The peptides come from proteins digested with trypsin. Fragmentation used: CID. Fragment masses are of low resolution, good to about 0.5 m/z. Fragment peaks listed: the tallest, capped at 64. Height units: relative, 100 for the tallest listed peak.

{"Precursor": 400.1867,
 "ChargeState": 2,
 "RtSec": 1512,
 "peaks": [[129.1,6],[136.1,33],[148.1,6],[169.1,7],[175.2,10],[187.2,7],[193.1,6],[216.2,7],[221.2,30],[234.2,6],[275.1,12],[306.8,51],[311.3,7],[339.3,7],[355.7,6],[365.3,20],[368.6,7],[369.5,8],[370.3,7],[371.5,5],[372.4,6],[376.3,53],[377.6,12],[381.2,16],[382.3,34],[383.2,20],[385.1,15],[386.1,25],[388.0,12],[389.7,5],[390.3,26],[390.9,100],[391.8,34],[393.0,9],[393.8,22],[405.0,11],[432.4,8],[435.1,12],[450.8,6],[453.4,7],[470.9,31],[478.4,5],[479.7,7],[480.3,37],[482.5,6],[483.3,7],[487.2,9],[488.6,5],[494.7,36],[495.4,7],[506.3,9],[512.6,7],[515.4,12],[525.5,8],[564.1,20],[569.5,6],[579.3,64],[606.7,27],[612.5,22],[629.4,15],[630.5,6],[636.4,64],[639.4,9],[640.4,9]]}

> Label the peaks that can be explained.
| m/z | ion |
|---|---|
| 129.1 | y1-18 |
| 193.1 | a2 |
| 216.2 | y2-18 |
| 221.2 | b2 |
| 234.2 | y2 |
| 365.3 | y3 |
| 390.9 | precursor-18^2+ |
| 435.1 | b4 |
| 480.3 | y4 |
| 579.3 | y5 |
| 636.4 | y6 |

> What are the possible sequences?
YGVDMSK
Conf.: 98%

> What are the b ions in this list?
b2 and b4.

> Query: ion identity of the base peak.
The peak at m/z 390.9 is precursor-18^2+: the whole peptide after loss of water.

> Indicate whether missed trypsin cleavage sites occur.
None were missed.